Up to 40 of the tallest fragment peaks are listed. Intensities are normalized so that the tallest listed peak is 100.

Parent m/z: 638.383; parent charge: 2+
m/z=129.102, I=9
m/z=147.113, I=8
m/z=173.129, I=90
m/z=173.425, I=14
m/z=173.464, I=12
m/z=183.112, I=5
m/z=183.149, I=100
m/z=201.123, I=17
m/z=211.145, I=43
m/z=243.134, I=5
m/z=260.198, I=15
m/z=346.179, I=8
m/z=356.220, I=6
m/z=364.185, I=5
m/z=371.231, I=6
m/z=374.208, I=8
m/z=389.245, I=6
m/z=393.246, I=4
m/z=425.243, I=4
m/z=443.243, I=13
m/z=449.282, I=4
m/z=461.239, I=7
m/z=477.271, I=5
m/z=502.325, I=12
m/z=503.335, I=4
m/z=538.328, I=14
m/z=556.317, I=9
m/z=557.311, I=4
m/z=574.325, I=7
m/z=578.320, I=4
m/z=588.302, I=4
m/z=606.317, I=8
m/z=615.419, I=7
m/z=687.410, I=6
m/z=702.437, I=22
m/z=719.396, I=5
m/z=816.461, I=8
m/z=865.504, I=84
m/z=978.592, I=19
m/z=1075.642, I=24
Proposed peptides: {"TVPIYSLLELK": "almost certain, 99%"}
Mods: none
Chemical formula: C61H102N12O17
Theoretical neutral mass: 1274.7486 Da
Explained intensity: 87%
Cleavages seen: 9 of 10
Protein match: Radical SAM domain protein (HMPREF0397_0807, D5RC72)
Measured neutral mass: 1274.751 Da
Peak identities:
- y1-H2O, 129.102
- y1, 147.113
- a2, 173.129
- b2-H2O, 183.112
- int. PI-CO, 183.149
- b2, 201.123
- int. PI, 211.145
- int. LE, 243.134
- y2, 260.198
- int. IYS-H2O, 346.179
- int. LLE, 356.220
- int. IYS, 364.185
- y3-H2O, 371.231
- int. PIY, 374.208
- y3, 389.245
- b4-H2O, 393.246
- int. PIYS, 461.239
- int. IYSL, 477.271
- y4, 502.325
- y9++, 538.328
- b5-H2O, 556.317
- b5, 574.325
- y5, 615.419
- int. PIYSLL, 687.410
- y6, 702.437
- y7, 865.504
- y8, 978.592
- y9, 1075.642

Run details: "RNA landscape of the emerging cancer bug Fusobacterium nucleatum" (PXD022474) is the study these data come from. Organism: Fusobacterium nucleatum subsp. nucleatum ATCC 23726. Conditions of this sample: strain: ATCC 23726. Enzyme: trypsin. Measured on Orbitrap Fusion (HCD).